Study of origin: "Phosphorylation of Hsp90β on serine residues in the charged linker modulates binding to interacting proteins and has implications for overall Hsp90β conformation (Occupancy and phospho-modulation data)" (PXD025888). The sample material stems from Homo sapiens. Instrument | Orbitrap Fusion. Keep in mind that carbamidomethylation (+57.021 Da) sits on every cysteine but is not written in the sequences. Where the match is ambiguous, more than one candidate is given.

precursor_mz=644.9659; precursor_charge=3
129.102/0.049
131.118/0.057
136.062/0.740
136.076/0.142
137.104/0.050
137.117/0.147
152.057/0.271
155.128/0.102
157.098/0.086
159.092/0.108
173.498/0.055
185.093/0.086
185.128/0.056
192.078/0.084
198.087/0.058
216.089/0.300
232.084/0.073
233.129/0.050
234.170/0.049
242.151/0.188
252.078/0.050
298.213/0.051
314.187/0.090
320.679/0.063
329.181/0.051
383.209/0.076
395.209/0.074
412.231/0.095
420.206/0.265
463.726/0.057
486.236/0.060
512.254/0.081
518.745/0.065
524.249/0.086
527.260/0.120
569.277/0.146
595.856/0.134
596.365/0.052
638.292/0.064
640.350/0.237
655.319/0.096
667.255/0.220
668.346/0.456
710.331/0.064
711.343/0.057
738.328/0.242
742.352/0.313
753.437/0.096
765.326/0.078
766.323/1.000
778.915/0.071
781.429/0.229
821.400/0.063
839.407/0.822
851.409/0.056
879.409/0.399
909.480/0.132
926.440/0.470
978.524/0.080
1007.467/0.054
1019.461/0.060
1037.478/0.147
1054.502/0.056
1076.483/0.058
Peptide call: R(+10)FS(ph)EGVLQSPSQDQEK(+8), probability 99%
Chemical formula: C65[13C]12H124N17[15N]6O32P | Bonds covered: 11 of 15 | From protein: 182 kDa tankyrase-1-binding protein (TNKS1BP1, Q9C0C2) | Species: Homo sapiens | Precursor neutral mass: 1931.876 Da | Residues the ladder does not order: R1-F2, S3-G5, Q14-E15
Fragment assignments:
129.102/0.049 [int GV-CO]
131.118/0.057 [n/a]
136.062/0.740 [n/a]
136.076/0.142 [n/a]
137.104/0.050 [n/a]
137.117/0.147 [y1-H2O]
152.057/0.271 [n/a]
155.128/0.102 [y1]
157.098/0.086 [int GV]
159.092/0.108 [n/a]
173.498/0.055 [n/a]
185.093/0.086 [int SP]
185.128/0.056 [n/a]
192.078/0.084 [n/a]
198.087/0.058 [n/a]
216.089/0.300 [n/a]
232.084/0.073 [n/a]
233.129/0.050 [n/a]
234.170/0.049 [n/a]
242.151/0.188 [int LQ]
252.078/0.050 [n/a]
298.213/0.051 [n/a]
314.187/0.090 [b2]
320.679/0.063 [n/a]
329.181/0.051 [int LQS]
383.209/0.076 [b3-H3PO4]
395.209/0.074 [y3-NH3]
412.231/0.095 [y3]
420.206/0.265 [y7^2]
463.726/0.057 [y8^2]
486.236/0.060 [n/a]
512.254/0.081 [b4-H3PO4]
518.745/0.065 [y9-H2O^2]
524.249/0.086 [n/a]
527.260/0.120 [y4]
569.277/0.146 [b5-H3PO4]
595.856/0.134 [n/a]
596.365/0.052 [n/a]
638.292/0.064 [y5-NH3]
640.350/0.237 [n/a]
655.319/0.096 [y5]
667.255/0.220 [b5]
668.346/0.456 [b6-H3PO4]
710.331/0.064 [n/a]
711.343/0.057 [n/a]
738.328/0.242 [a6]
742.352/0.313 [y6]
753.437/0.096 [n/a]
765.326/0.078 [n/a]
766.323/1.000 [b6]
778.915/0.071 [n/a]
781.429/0.229 [b7-H3PO4]
821.400/0.063 [y7-H2O]
839.407/0.822 [y7]
851.409/0.056 [a7]
879.409/0.399 [b7]
909.480/0.132 [n/a]
926.440/0.470 [y8]
978.524/0.080 [n/a]
1007.467/0.054 [b8]
1019.461/0.060 [n/a]
1037.478/0.147 [y9-NH3]
1054.502/0.056 [y9]
1076.483/0.058 [b9-H2O]